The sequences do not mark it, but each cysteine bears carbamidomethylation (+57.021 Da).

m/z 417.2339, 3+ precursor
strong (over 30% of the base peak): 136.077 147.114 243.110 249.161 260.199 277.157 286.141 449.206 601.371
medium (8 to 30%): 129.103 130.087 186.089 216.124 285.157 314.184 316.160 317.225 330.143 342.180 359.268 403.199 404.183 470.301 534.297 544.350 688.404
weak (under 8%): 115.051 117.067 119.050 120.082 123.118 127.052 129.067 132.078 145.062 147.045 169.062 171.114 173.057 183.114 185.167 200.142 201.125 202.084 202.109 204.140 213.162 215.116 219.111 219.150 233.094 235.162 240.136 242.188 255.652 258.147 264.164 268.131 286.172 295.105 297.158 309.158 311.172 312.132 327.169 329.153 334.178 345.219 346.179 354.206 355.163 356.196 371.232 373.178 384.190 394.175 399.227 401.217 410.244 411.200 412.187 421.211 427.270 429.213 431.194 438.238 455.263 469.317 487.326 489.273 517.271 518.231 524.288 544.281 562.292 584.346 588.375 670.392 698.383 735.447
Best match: YLGDLSGGQVLK (very strong)
Chemical formula: C56H92N14O18; Theoretical neutral mass: 1248.6714 Da; Precursor mass error: +6.8 ppm; Cleavages seen: 10 of 11; Species: Homo sapiens
Peak labels: y1 (147.114) | y2 (260.199) | y3 (359.268) | y4 (487.326) | y5 (544.350) | y6 (601.371) | y7 (688.404) | b2 (277.157) | b3 (334.178) | b4 (449.206) | b5 (562.292) | y1-H2O (129.103) | y1-NH3 (130.087) | y2-H2O (242.188) | y4-H2O (469.317) | y4-NH3 (470.301) | y5-NH3++ (264.164) | y6-NH3 (584.346) | y7-H2O (670.392) | b4-H2O (431.194) | b5-H2O (544.281) | a2 (249.161) | a4 (421.211) | a5 (534.297) | GG internal (115.051) | SG-CO internal (117.067) | SG-H2O internal (127.052) | SG internal (145.062) | LG internal (171.114) | GD internal (173.057) | LS-H2O internal (183.114) | VL-CO internal (185.167) | GQ internal (186.089) | LS internal (201.125) | SGG internal (202.084) | VL internal (213.162) | LSG-H2O internal (240.136) | GGQ internal (243.110) | LSG internal (258.147) | GQV internal (285.157) | LGD internal (286.141) | SGGQ internal (330.143) | GGQV internal (342.180) | LGDL internal (399.227) | immonium Y (136.077)

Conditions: The sample is from Homo sapiens. Proteins were digested with trypsin. How were the ions fragmented? By HCD.